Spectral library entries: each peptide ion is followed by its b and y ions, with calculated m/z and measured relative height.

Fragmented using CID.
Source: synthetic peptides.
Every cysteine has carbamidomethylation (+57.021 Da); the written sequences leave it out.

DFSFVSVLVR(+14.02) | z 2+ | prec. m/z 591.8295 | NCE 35
189.135 16 y1
263.103 26 b2
288.203 60 y2
350.135 19 b3
401.287 63 y3
460.782 18 y8(2+)
497.203 30 b4
500.355 30 y4
534.316 1 y9(2+)
587.388 70 y5
683.304 22 b6
686.456 100 y6
782.372 19 b7
833.524 37 y7
895.456 54 b8
920.556 78 y8
994.524 31 b9

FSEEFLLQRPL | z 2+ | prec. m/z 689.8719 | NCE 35
229.155 31 y2
235.108 1 b2
364.150 1 b3
385.256 40 y3
493.193 8 b4
513.314 42 y4
572.822 4 y9(2+)
575.798 52 b9(2+)
616.338 1 y10(2+)
624.325 8 b10(2+)
626.398 42 y5
640.261 8 b5
739.482 21 y6
753.345 19 b6
866.429 24 b7
886.551 15 y7
994.488 28 b8
1015.594 7 y8
1144.636 2 y9
1150.589 100 b9

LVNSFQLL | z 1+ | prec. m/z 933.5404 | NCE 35
327.203 2 b3
373.245 2 y3
414.235 2 b4
520.313 3 y4
561.303 12 b5
607.345 2 y5
689.362 37 b6
721.388 11 y6
802.446 100 b7
820.456 3 y7

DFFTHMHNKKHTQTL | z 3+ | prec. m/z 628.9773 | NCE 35
233.150 5 y2
263.103 10 b2
361.208 1 y3
364.208 2 y6(2+)
410.171 4 b3
428.256 2 y7(2+)
458.692 4 b7(2+)
462.256 2 y4
485.277 5 y8(2+)
511.219 6 b4
515.714 8 b8(2+)
553.807 7 y9(2+)
579.761 39 b9(2+)
599.315 12 y5
619.327 32 y10(2+)
643.809 8 b10(2+)
648.278 4 b5
687.857 24 y11(2+)
712.338 6 b11(2+)
727.410 7 y6
738.380 52 y12(2+)
762.862 10 b12(2+)
779.318 8 b6
811.915 100 y13(2+)
826.891 29 b13(2+)
855.505 3 y7
877.415 11 b14(2+)
885.449 3 y14(2+)
916.377 4 b7
969.548 1 y8
1030.420 2 b8
1106.607 2 y9

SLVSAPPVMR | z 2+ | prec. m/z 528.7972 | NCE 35
201.123 11 b2
300.192 13 b3
387.224 5 b4
428.739 27 y8(2+)
458.261 39 b5
485.281 2 y9(2+)
502.281 2 y4
599.333 100 y5
670.370 12 y6
751.435 1 b8
757.403 40 y7
856.471 16 y8
882.475 1 b9

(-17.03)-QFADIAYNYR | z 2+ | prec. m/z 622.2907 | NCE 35
338.182 34 y2
445.172 6 b4
452.225 29 y3
493.241 1 y8(2+)
558.256 23 b5
566.775 1 y9(2+)
615.289 13 y4
629.293 35 b6
686.326 28 y5
792.356 100 b7
799.410 4 y6
906.399 8 b8
1069.463 2 b9

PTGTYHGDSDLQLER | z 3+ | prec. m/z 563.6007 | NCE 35
175.119 4 y1
199.108 6 b2
304.162 4 y2
329.153 10 b6(2+)
329.698 4 y5(2+)
357.177 4 b4
415.177 10 b8(2+)
417.246 13 y3
458.693 4 b9(2+)
516.207 19 b10(2+)
516.751 10 y9(2+)
520.240 4 b5
545.304 19 y4
572.749 2 b11(2+)
585.281 8 y10(2+)
636.778 4 b12(2+)
657.299 4 b6
658.388 15 y5
666.813 6 y11(2+)
693.320 2 b13(2+)
717.336 4 y12(2+)
745.847 100 y13(2+)
773.415 6 y6
796.371 96 y14(2+)
860.447 10 y7
975.474 4 y8
1031.406 2 b10
1032.496 17 y9

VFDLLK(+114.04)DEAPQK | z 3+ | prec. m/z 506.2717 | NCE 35
247.144 15 b2
344.169 1 y6(2+)
362.171 7 b3
372.224 17 y3
415.742 4 b6(2+)
443.261 16 y4
465.238 37 y7(2+)
473.256 7 b7(2+)
475.255 7 b4
521.780 17 y8(2+)
537.777 4 b8(2+)
572.304 7 y5
573.295 6 b9(2+)
578.322 15 y9(2+)
588.339 16 b5
635.836 100 y10(2+)
685.851 4 b11(2+)
687.331 24 y6
709.370 29 y11(2+)
830.477 1 b6
929.469 3 y7

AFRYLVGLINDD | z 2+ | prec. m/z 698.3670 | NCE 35
249.072 3 y2
363.115 24 y3
375.214 8 b3
460.771 4 b8(2+)
476.199 31 y4
517.313 12 b9(2+)
538.277 5 b4
574.335 15 b10(2+)
589.283 9 y5
631.848 32 b11(2+)
646.304 58 y6
651.361 36 b5
662.848 4 y11(2+)
745.373 27 y7
750.430 100 b6
807.451 8 b7
858.457 4 y8
920.535 83 b8
1021.520 11 y9
1033.619 76 b9
1147.662 6 b10
1177.621 2 y10

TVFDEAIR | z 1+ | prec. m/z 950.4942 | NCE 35
288.203 1 y2
359.240 16 y3
463.219 8 b4
488.283 100 y4
592.261 4 b5
603.310 5 y5
663.298 8 b6
750.378 4 y6
776.383 4 b7
849.446 2 y7

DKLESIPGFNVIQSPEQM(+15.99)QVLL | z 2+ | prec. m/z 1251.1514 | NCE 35
486.256 4 b4
573.288 3 b5
600.817 2 b11(2+)
619.348 1 y5
686.372 43 b6
747.407 3 y6
840.446 2 b8
876.450 1 y7
941.981 2 b17(2+)
973.502 26 y8
987.515 11 b9
1015.499 2 b18(2+)
1060.534 29 y9
1079.528 4 b19(2+)
1101.557 13 b10
1185.604 21 b21(2+)
1188.593 22 y10
1193.638 8 y21(2+)
1200.626 20 b11
1301.677 14 y11
1313.710 26 b12
1400.745 4 y12
1441.769 38 b13
1514.788 10 y13
1528.801 27 b14
1661.857 1 y14
1718.878 2 y15
1754.896 3 b16
1815.931 100 y16
1882.954 3 b17
1929.015 3 y17